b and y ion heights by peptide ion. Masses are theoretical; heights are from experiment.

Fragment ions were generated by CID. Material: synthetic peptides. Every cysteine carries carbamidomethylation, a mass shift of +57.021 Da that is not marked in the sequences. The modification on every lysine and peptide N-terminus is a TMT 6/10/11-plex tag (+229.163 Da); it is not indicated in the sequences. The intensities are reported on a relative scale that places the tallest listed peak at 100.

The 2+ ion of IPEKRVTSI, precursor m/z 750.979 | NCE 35
343.254/39 = b1
466.808/19 = y6++
541.858/12 = b5++
569.350/24 = b3
575.351/2 = y5
579.856/42 = y8++
591.392/5 = b6++
641.916/9 = b7++
685.432/18 = b8++
926.608/1 = b4
932.609/36 = y6
1061.652/1 = y7
1158.704/100 = y8

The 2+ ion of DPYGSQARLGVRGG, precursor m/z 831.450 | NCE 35
345.197/2 = b1
558.336/1 = y6
659.355/100 = y13++
765.423/2 = b12++
793.934/6 = b13++
1317.702/2 = y13

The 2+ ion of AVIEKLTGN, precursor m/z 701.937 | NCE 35
301.207/38 = b1
400.276/48 = b2
404.214/1 = y4
500.334/60 = b5++
502.303/2 = y7++
513.360/20 = b3
551.837/2 = y8++
556.876/87 = b6++
607.400/100 = b7++
635.910/68 = b8++
642.402/31 = b4
761.472/24 = y5
890.514/20 = y6
999.660/5 = b5
1003.599/39 = y7
1102.667/28 = y8
1112.744/3 = b6
1213.792/2 = b7

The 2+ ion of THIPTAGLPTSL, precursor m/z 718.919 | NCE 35
320.182/1 = y3
331.218/2 = b1
417.234/42 = y4
425.753/1 = b6++
454.264/14 = b7++
468.277/5 = b2
510.806/20 = b8++
530.318/4 = y5
553.814/5 = y11++
559.332/10 = b9++
581.361/40 = b3
587.340/21 = y6
609.856/10 = b10++
653.372/40 = b11++
658.377/5 = y7
678.414/3 = b4
779.461/4 = b5
850.498/9 = b6
856.477/25 = y9
907.520/5 = b7
969.562/2 = y10
1020.604/100 = b8
1106.620/1 = y11

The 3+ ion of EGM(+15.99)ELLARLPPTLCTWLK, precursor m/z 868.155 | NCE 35
376.276/50 = y1
629.855/50 = b9++
672.881/100 = y9++
956.076/100 = y14++
1344.755/50 = y9

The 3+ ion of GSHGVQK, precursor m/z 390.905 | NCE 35
252.671/19 = y2++
256.145/27 = b3++
284.656/100 = b4++
302.205/4 = y3++
330.716/4 = y4++
334.190/40 = b5++
374.224/9 = b2
376.276/39 = y1
398.219/10 = b6++
399.245/2 = y5++
504.334/80 = y2
511.283/32 = b3
568.304/15 = b4
603.403/6 = y3
660.424/7 = y4
667.372/7 = b5